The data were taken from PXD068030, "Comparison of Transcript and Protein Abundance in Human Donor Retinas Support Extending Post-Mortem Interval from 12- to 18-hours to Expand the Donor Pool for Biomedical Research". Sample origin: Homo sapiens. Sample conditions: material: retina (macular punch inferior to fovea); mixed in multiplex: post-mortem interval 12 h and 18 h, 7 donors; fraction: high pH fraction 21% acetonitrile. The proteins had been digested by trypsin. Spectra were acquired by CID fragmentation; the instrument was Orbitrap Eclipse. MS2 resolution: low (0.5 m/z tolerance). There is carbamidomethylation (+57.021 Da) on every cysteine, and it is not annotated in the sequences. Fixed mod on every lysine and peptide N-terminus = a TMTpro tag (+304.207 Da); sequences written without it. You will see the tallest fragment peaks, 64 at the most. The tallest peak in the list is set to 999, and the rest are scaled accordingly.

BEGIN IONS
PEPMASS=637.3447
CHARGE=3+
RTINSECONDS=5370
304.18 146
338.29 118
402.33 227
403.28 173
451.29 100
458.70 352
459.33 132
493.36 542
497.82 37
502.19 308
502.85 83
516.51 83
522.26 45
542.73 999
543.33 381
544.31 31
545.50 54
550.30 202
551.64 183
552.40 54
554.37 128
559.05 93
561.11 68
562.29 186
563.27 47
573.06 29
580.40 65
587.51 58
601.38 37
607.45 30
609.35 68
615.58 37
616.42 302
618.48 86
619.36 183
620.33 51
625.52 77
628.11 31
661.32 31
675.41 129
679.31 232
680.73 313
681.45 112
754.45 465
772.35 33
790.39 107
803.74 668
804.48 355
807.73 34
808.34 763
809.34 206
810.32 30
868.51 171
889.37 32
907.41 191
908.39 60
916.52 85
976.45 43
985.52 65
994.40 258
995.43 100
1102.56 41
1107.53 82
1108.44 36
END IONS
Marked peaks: y2 at 304.18 | y4 at 550.30 | y5 at 679.31 | y6 at 808.34 | y7 at 907.41 | y8 at 994.40 | y8^2+ at 497.82 | y9 at 1107.53 | y9^2+ at 554.37 | y10^2+ at 618.48 | b3 at 562.29 | b4 at 675.41 | b4^2+ at 338.29 | b5^2+ at 402.33 | b6 at 916.52 | b7^2+ at 502.19 | b8 at 1102.56 | b9^2+ at 616.42 | b10^2+ at 680.73 | b11^2+ at 754.45 | b12^2+ at 803.74 | b13^2+ at 868.51 | y5-H2O at 661.32 | y6-H2O at 790.39 | y8-H2O at 976.45 | y10-H2O^2+ at 609.35 | b7-H2O at 985.52 | b7-H2O^2+ at 493.36 | b8-H2O^2+ at 542.73 | b9-H2O^2+ at 607.45 | b3 13C at 563.27 | y6 13C at 809.34 | y7 13C at 908.39 | y8 13C at 995.43 | y9 13C at 1108.44
Proposed sequence: ADALQLSVEEFVER (near certain)
Modified residues: only the fixed ones
Matched intensity: 71%
Backbone bonds with an ion: 11 of 13
Measured neutral mass: 1909.012 Da
Residues the ladder does not order: A1-A3